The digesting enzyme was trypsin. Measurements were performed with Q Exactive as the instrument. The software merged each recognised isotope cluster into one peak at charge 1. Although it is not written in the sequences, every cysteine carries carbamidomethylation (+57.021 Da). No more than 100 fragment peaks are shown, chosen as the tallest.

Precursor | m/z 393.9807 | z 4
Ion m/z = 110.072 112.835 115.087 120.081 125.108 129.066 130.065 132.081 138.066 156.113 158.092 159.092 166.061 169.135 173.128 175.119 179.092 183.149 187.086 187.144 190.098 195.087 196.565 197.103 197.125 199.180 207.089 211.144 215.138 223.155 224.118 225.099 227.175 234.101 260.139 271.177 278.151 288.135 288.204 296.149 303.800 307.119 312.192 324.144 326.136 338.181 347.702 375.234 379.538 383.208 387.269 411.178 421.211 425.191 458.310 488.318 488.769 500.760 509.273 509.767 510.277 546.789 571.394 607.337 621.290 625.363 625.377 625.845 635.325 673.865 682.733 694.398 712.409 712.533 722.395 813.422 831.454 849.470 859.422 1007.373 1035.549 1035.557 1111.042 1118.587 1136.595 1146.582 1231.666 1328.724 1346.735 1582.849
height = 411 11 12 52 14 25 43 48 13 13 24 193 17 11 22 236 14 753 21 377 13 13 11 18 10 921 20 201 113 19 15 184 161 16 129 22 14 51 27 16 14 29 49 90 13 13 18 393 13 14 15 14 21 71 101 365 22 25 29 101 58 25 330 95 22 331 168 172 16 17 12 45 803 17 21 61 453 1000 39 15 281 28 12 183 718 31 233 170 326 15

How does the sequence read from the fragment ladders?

The precursor sits at m/z 393.9807 with charge 4+, so the neutral mass is 1571.894 Da.

y series, read from the C-terminus, beginning at water plus a proton (19.018):
y1 175.119: +156.101 = R
y2 288.204: +113.085 = L/I
y3 375.234: +87.030 = S
y4 488.318: +113.084 = L/I
y5 625.377: +137.059 = H
y6 712.409: +87.032 = S
y7 849.470: +137.061 = H
y8 1035.549: +186.079 = W
y9 1136.595: +101.046 = T
y11 1346.735: +210.140 = tentatively L/I + P, order unknown
Spacing between the final y ion and MH+: 226.17 = a gap consistent with L/I + L/I

These steps get as far as [gap 226.17][gap 210.140]TWHSHLSLR, leaving the gaps open. Each L may be isoleucine.

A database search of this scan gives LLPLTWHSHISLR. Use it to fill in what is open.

LL accounts for the 226.17 gap (calc. 226.168).
PL accounts for the 210.140 gap (calc. 210.137).
Calculated mass 1571.894 Da; observed 1571.894 Da.

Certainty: confident, 99%
Identified fragments:
  110.072 Imm-H
  158.092 y1-NH3
  159.092 Imm-W
  175.119 y1
  183.149 internal LP-CO
  187.144 internal LT-CO
  197.103 internal HS-CO
  199.180 a2
  207.089 internal HS-H2O
  211.144 internal LP
  215.138 internal LT
  225.099 internal HS
  227.175 b2
  260.139 internal TW-CO
  271.177 y2-NH3
  288.135 internal TW
  288.204 y2
  296.149 internal WH-CO
  312.192 internal PLT
  324.144 internal WH
  338.181 internal SHI
  347.702 y6-H2O²⁺
  375.234 y3
  379.538 y9³⁺
  411.178 internal WHS
  425.191 internal TWH
  488.318 y4
  509.273 y8-H2O²⁺
  509.767 y8-NH3²⁺
  625.377 y5
  635.325 internal PLTWH
  673.865 y11²⁺
  694.398 y6-H2O
  712.409 y6
  831.454 y7-H2O
  849.470 y7
  1035.549 y8
  1118.587 y9-H2O
  1136.595 y9
  1231.666 y10-H2O
  1328.724 y11-H2O
  1346.735 y11